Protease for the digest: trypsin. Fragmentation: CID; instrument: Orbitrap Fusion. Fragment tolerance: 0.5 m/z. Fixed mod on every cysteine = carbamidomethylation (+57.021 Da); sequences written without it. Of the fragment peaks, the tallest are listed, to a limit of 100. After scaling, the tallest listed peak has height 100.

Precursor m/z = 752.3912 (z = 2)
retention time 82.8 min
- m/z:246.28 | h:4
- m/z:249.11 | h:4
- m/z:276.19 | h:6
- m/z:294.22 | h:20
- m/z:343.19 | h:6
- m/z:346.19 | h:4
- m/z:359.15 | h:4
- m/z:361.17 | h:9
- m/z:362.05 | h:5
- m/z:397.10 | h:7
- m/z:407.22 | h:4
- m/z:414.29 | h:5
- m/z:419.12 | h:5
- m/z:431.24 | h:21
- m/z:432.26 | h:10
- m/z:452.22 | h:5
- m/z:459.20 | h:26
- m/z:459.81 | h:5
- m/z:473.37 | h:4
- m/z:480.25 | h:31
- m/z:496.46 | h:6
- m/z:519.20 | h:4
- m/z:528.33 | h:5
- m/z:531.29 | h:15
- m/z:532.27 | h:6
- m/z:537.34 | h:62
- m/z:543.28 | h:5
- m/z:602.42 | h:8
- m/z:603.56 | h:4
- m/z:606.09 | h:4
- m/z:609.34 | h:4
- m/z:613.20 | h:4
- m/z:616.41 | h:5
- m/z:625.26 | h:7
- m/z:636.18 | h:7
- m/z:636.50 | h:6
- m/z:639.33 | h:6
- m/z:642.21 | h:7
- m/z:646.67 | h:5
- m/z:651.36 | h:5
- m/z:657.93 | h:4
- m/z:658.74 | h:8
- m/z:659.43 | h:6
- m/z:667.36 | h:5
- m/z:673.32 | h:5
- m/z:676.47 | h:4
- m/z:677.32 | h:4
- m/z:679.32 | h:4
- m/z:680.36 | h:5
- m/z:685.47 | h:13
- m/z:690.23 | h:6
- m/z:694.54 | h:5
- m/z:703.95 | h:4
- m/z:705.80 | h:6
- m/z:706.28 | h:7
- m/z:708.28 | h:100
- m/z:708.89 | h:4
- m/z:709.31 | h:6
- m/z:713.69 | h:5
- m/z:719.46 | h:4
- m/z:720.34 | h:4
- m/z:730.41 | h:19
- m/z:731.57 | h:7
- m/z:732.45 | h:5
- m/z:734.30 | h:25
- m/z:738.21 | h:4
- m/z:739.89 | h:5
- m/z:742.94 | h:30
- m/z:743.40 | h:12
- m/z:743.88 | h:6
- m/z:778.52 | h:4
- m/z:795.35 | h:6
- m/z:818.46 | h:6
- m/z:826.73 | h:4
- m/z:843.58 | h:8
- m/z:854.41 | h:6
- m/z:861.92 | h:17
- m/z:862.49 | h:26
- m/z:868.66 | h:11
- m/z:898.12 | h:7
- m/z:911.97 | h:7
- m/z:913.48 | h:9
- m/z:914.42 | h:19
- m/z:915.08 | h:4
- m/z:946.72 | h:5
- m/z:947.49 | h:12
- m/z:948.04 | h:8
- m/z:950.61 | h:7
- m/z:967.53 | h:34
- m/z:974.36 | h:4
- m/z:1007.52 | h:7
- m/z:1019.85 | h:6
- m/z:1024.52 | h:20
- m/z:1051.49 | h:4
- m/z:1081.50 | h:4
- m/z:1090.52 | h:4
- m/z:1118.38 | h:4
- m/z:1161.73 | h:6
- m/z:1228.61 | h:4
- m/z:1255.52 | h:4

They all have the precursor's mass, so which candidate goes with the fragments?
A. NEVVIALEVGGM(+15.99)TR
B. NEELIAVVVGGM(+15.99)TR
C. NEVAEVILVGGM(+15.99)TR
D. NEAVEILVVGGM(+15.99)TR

Pick C, NEVAEVILVGGM(+15.99)TR.

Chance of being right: 0.99
Fragment ions: y2 = 276.19; b3 = 343.19; b4-NH3 = 397.10; b4 = 414.29; y4 = 480.25; y5-H2O = 519.20; y5 = 537.34; b5 = 543.28; b6-NH3 = 625.26; precursor-H2O(2+) = 742.94; y8 = 862.49; b8 = 868.66; b9-NH3 = 950.61; b9 = 967.53; b10-NH3 = 1007.52; b10 = 1024.52; y10 = 1090.52; y11 = 1161.73; b12 = 1228.61